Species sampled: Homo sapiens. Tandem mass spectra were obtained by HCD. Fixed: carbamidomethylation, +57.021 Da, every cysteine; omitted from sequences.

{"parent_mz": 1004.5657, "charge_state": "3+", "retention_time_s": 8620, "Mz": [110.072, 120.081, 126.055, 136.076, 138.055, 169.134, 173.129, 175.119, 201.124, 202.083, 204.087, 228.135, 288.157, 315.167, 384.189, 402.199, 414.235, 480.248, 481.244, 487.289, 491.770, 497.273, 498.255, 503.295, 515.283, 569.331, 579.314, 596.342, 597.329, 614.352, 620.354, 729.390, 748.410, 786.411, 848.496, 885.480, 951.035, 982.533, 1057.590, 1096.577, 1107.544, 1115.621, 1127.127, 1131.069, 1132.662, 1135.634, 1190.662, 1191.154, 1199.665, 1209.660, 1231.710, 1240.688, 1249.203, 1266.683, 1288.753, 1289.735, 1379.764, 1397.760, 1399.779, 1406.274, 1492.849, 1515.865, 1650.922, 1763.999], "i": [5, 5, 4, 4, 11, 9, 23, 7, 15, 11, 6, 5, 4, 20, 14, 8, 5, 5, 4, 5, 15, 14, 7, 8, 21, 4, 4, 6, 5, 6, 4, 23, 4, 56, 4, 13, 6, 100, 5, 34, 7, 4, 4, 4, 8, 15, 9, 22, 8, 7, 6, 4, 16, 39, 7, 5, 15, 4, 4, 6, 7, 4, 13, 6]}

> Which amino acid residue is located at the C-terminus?
R (arginine).

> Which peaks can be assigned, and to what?
y1 (175.119) | y4 (503.295) | y6 (729.390) | y7 (786.411) | y8 (885.480) | y9 (982.533) | y9++ (491.770) | y10 (1096.577) | y11 (1209.660) | y12 (1266.683) | y13 (1379.764) | y14 (1492.849) | y16 (1650.922) | y17 (1763.999) | y18++ (951.035) | y20++ (1057.590) | y22++ (1135.634) | y23++ (1199.665) | y24++ (1249.203) | y27++ (1406.274) | b2 (201.124) | b3 (288.157) | b4 (402.199) | b5 (515.283) | b6 (614.352) | y22-NH3++ (1127.127) | y23-NH3++ (1191.154) | y24-NH3++ (1240.688) | y27-NH3++ (1397.760) | b4-H2O (384.189) | b5-H2O (497.273) | b5-NH3 (498.255) | b6-H2O (596.342) | b6-NH3 (597.329) | a2 (173.129) | a5 (487.289) | SN internal (202.083) | NL internal (228.135) | ISN internal (315.167) | SNLV internal (414.235) | PVGPE internal (480.248) | immonium H (110.072)

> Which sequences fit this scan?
{"SISNLVQGVNVHLGTLIGLNPVGPESQIR": "near certain"}

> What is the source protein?
BPI fold-containing family B member 2 (BPIFB2, Q8N4F0), residues 176 to 204.

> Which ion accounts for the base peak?
The peak at m/z 982.533 belongs to y9, i.e. the last 9 residues (PVGPESQIR), charge 1+.